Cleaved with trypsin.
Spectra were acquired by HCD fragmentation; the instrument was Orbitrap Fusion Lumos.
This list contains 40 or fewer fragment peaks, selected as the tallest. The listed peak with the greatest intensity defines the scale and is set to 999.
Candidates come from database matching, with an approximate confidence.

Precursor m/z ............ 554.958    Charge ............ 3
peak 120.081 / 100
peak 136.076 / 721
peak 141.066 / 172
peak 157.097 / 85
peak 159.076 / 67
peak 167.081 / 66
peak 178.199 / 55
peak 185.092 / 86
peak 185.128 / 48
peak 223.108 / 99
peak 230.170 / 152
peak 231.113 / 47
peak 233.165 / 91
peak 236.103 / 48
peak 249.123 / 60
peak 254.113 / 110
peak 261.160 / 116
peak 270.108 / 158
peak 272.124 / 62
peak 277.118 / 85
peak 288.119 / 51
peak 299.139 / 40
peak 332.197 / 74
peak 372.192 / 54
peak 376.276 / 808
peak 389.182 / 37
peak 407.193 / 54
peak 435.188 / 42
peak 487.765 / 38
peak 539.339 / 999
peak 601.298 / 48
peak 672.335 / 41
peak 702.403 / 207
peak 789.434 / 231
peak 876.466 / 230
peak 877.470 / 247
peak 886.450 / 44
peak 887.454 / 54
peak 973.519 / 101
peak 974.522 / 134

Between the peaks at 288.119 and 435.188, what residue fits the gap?
The residue matching the gap of 147.069 is phenylalanine (F), residue mass 147.068.

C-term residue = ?
K = lysine.

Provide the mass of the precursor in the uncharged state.
It is 1661.852 Da, since (m/z − 1.00728) × 3 gives that value.

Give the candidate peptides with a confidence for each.
GTEFLAAPSSYYK[TMT6plex]
Confidence in the match: 99%

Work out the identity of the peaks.
- 539.339: y2
- 376.276: y1
- 136.076: immonium Y
- 877.470: y5 iso1
- 789.434: y4
- 876.466: y5
- 702.403: y3
- 141.066: b2-H2O
- 270.108: b3-H2O
- 230.170: whole tag
- 261.160: int. FL
- 254.113: int. PSS-H2O
- 973.519: y6
- 120.081: immonium F
- 233.165: int. FL-CO
- 185.092: int. PS
- 277.118: int. EF
- 157.097: int. PS-CO
- 332.197: int. FLA
- 159.076: b2
- 167.081: int. PS-H2O
- 272.124: int. PSS
- 249.123: int. EF-CO
- 407.193: a4
- 288.119: b3
- 601.298: b6-H2O
- 185.128: int. LA
- 435.188: b4
- 672.335: b7-H2O